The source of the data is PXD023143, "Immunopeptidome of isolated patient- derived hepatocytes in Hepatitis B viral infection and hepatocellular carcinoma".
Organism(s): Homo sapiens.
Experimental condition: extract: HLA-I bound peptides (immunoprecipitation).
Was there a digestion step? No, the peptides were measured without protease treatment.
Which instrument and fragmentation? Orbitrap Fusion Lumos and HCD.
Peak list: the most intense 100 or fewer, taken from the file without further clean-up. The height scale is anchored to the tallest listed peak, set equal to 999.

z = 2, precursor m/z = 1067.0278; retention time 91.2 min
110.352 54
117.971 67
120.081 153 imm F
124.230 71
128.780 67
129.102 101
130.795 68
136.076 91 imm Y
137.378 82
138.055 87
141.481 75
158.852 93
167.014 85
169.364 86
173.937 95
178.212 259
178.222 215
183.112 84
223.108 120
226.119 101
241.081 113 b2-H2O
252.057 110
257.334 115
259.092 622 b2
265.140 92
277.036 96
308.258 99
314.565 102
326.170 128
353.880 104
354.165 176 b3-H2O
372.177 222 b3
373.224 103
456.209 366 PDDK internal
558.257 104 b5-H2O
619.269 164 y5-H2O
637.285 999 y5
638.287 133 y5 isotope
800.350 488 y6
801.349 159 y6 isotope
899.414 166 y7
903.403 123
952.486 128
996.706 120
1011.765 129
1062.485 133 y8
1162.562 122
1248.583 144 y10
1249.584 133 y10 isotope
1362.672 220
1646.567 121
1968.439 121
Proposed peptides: {"EEIFGPVLSVYVYPDDKY": 0.90}
Modifications: none | Intensity explained: 53% | Protein match: Delta-1-pyrroline-5-carboxylate dehydrogenase, mitochondrial (ALDH4A1, P30038) | Organism: Homo sapiens | Measured neutral mass: 2132.041 Da | Order not fixed by the main ion series: F4-L8, S9-V10, P14-Y18